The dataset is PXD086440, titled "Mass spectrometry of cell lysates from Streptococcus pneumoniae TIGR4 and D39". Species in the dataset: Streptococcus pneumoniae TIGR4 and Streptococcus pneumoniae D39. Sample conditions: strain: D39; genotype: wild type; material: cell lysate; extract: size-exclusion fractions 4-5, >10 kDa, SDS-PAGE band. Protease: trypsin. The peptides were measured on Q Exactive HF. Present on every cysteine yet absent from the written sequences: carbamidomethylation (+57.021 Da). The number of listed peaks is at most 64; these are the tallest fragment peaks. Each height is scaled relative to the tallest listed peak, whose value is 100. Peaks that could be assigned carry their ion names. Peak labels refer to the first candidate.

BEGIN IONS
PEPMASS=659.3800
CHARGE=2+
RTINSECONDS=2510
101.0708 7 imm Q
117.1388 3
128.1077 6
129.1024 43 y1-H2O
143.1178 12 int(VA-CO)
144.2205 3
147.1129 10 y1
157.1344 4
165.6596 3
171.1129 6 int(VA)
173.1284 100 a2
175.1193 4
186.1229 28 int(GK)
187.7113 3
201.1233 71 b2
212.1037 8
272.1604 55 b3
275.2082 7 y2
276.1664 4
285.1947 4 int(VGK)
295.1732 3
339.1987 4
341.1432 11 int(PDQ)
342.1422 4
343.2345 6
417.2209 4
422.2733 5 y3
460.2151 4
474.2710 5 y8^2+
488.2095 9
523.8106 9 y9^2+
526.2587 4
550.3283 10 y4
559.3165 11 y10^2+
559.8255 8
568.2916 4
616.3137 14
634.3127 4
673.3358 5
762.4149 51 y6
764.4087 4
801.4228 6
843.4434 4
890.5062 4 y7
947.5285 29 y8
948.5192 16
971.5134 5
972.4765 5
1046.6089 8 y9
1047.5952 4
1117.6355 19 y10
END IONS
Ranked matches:
1. TVAVGKPDQFKK: confident
Formula: C60H100N16O17 | Theoretical neutral mass: 1316.7452 Da | Share of listed intensity explained: 77% | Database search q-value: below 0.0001 | Precursor neutral mass: 1316.745 Da | Order not fixed by the main ion series: T1-V2, P7-D8